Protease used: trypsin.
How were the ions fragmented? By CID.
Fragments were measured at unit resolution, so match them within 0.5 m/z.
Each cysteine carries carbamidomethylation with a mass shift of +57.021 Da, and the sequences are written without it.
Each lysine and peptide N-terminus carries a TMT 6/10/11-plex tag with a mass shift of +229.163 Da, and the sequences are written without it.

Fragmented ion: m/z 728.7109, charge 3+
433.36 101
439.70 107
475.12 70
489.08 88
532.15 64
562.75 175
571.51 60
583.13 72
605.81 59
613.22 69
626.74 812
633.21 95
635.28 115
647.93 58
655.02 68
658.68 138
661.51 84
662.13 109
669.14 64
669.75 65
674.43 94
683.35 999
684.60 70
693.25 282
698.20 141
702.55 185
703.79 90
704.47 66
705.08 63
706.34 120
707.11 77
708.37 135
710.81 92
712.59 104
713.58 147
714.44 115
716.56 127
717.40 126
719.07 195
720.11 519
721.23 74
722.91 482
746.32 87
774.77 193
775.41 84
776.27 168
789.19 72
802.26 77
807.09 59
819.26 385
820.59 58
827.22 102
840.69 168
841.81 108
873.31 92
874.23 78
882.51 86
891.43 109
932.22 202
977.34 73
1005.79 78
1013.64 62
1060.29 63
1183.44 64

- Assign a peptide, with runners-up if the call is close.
  RGQFCVFQLVSTENNR
Estimated confidence: 99%
Could also be: none

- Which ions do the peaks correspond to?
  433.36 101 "?"
439.70 107 "b5++"
475.12 70 "?"
489.08 88 "b6++"
532.15 64 "y4"
562.75 175 "b7++"
571.51 60 "?"
583.13 72 "?"
605.81 59 "?"
613.22 69 "?"
626.74 812 "b8++"
633.21 95 "y5"
635.28 115 "?"
647.93 58 "?"
655.02 68 "?"
658.68 138 "?"
661.51 84 "?"
662.13 109 "?"
669.14 64 "?"
669.75 65 "?"
674.43 94 "b9-H2O++"
683.35 999 "b9++"
684.60 70 "?"
693.25 282 "?"
698.20 141 "?"
702.55 185 "?"
703.79 90 "?"
704.47 66 "?"
705.08 63 "?"
706.34 120 "?"
707.11 77 "?"
708.37 135 "?"
710.81 92 "?"
712.59 104 "?"
713.58 147 "?"
714.44 115 "?"
716.56 127 "?"
717.40 126 "?"
719.07 195 "?"
720.11 519 "y6"
721.23 74 "y6 M+1"
722.91 482 "p-H2O+++"
746.32 87 "?"
774.77 193 "?"
775.41 84 "?"
776.27 168 "b11++"
789.19 72 "?"
802.26 77 "y7-NH3"
807.09 59 "?"
819.26 385 "y7"
820.59 58 "?"
827.22 102 "b12++"
840.69 168 "?"
841.81 108 "?"
873.31 92 "?"
874.23 78 "?"
882.51 86 "b13-H2O++"
891.43 109 "?"
932.22 202 "y8"
977.34 73 "b6"
1005.79 78 "?"
1013.64 62 "?"
1060.29 63 "y9"
1183.44 64 "?"

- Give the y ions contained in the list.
  y4, y5, y6, y7, y8 and y9.

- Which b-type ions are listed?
  b5, b6, b7, b8, b9, b11 and b12.

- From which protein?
  Nuclear pore complex protein Nup160 (Nup160, Q9Z0W3), residues 331 to 346.

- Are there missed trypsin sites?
  The peptide has 1, after R1.